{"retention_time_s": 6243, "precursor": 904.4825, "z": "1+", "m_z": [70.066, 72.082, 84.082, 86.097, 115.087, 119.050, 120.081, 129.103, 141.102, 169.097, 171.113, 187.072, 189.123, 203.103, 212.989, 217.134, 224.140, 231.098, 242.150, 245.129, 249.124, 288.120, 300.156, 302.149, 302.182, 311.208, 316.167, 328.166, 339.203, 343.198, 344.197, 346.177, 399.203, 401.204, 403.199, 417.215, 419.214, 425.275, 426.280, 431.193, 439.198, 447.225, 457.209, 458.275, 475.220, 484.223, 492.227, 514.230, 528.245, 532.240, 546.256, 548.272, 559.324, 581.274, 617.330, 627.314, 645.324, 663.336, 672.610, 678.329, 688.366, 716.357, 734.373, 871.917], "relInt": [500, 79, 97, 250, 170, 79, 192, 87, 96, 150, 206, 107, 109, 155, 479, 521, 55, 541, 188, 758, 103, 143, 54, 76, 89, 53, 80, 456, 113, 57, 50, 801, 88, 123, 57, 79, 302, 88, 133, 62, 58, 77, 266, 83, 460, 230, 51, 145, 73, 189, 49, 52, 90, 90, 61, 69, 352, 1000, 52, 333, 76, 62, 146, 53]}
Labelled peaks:
189.12: y2 +GI
419.21: y4 +TE
663.34: y6 +PF
734.37: y7 +A
171.11: b2 +GL
242.15: b3 +A
339.20: b4 +P
716.36: b7 +FTE
300.16: y3-H2O
401.20: y4-H2O
548.27: y5-H2O
645.32: y6-H2O
311.21: a4
688.37: a7
288.12: internal-TEG
316.17: internal-APF
328.17: internal-PFT-H2O
346.18: internal-PFT
417.22: internal-APFT
475.22: internal-PFTE
532.24: internal-PFTEG
70.07: immonium P
86.10: immonium L/I
120.08: immonium F
Matches:
1) GLAPFTEGI, confident, 99%
Precursor error: +5.6 ppm; Source protein: Apolipoprotein L2 (APOL2, Q9BQE5); Protein positions: 136-144; Precursor neutral mass: 903.475 Da; Stretches of unproven order: G1-L2, T6-E7, G8-I9

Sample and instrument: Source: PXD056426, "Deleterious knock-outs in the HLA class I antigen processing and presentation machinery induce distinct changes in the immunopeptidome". Species: Homo sapiens. Experimental condition: strain: HAP1; material: cultured cells; extract: HLA class I immunopeptides (W6/32 immunoprecipitation). A protease was not used on the sample before the peptides were measured. Instrument: Q Exactive HF (fragmentation by HCD).